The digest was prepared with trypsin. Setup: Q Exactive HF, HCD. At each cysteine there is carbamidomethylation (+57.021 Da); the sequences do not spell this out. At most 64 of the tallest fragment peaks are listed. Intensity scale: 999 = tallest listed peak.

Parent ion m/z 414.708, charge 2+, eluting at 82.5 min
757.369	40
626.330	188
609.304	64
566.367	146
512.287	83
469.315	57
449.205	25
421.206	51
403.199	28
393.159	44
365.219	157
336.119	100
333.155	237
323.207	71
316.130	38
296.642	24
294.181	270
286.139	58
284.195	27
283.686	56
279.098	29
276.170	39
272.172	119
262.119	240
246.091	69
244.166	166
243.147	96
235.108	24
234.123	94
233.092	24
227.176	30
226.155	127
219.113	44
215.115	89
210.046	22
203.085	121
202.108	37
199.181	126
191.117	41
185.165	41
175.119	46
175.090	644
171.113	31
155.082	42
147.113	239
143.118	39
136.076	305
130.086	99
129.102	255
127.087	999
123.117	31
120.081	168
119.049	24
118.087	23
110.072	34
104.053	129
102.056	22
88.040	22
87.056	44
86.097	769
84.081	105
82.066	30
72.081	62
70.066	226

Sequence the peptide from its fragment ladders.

Precursor m/z = 414.708, charge = 2+, neutral mass = 827.401 Da.

y-ion ladder, read starting at the C-terminus, from H2O plus a proton (19.018):
y1 147.113: +128.095 = K
y2 294.181: +147.068 = F
y3 365.219: +71.038 = A
y4 512.287: +147.068 = F
y5 626.330: +114.043 = N
y6 757.369: +131.039 = M
The whole peptide (MH+) lies 71.04 above the last y ion, matching A

Match: AMNFAFK, calculated mass 827.400 Da.

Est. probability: 0.99
Fragment annotation: 147.113 (y1 +K), 294.181 (y2 +F), 365.219 (y3 +A), 512.287 (y4 +F), 626.330 (y5 +N), 757.369 (y6 +M), 203.085 (b2 +AM), 129.102 (y1-H2O), 130.086 (y1-NH3), 276.170 (y2-H2O), 609.304 (y5-NH3), 175.090 (a2), 333.155 (int. NFA), 393.159 (int. MNF), 84.081 (K-NH3 immonium), 87.056 (N immonium), 104.053 (M immonium), 120.081 (F immonium)